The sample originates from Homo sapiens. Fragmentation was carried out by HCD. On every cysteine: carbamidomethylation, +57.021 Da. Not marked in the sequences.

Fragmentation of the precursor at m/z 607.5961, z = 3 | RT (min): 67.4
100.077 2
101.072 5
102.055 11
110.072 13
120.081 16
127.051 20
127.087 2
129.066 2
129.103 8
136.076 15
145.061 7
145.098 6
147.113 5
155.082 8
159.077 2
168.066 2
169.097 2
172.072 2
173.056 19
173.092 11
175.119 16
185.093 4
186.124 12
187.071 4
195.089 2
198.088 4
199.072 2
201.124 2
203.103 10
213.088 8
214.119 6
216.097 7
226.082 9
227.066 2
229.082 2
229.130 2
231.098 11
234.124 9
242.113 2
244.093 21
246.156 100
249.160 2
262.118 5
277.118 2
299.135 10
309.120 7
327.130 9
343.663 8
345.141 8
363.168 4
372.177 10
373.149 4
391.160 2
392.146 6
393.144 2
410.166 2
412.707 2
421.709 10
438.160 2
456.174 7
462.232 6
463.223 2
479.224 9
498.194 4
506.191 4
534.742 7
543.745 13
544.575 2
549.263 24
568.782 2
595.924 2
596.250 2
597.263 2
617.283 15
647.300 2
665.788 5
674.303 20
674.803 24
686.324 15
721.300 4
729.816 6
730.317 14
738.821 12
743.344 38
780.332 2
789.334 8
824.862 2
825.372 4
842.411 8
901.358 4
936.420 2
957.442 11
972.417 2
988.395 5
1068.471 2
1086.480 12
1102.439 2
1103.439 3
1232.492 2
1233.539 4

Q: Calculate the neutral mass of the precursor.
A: 1819.766 Da, from (m/z − 1.00728) × 3.

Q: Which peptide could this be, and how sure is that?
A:
* GDATENFEDVGHSTDAR | 99%

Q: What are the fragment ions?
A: imm(E) at 102.055, imm(H) at 110.072, imm(F) at 120.081, a2 at 145.061, int(AT-CO) at 145.098, int(AT-H2O) at 155.082, int(DA-CO) at 159.077, b2 at 173.056, int(AT) at 173.092, y1 at 175.119, int(DA) at 187.071, int(GH) at 195.089, int(TE-CO) at 203.103, int(TE-H2O) at 213.088, a3 at 216.097, b3-H2O at 226.082, y2-NH3 at 229.130, int(TE) at 231.098, int(NF-CO) at 234.124, b3 at 244.093, y2 at 246.156, int(NF) at 262.118, int(FE) at 277.118, b4-H2O at 327.130, y6(2+) at 343.663, b4 at 345.141, y7-H2O(2+) at 363.168, y7(2+) at 372.177, int(ENF-H2O) at 373.149, int(ENF) at 391.160, int(FED) at 392.146, y8-H2O(2+) at 412.707, y8(2+) at 421.709, b5-H2O at 456.174, y4 at 462.232, y9(2+) at 479.224, int(NFED) at 506.191, y10-H2O(2+) at 534.742, y10(2+) at 543.745, y5 at 549.263, y11(2+) at 617.283, y12-NH3(2+) at 665.788, y12(2+) at 674.303, y12(2+) 13C at 674.803, y6 at 686.324, y13-H2O(2+) at 729.816, y13-NH3(2+) at 730.317, y13(2+) at 738.821, y7 at 743.344, y14-H2O(2+) at 780.332, y15(2+) at 824.862, y8 at 842.411, y9 at 957.442, y10-H2O at 1068.471, y10 at 1086.480, y11 at 1233.539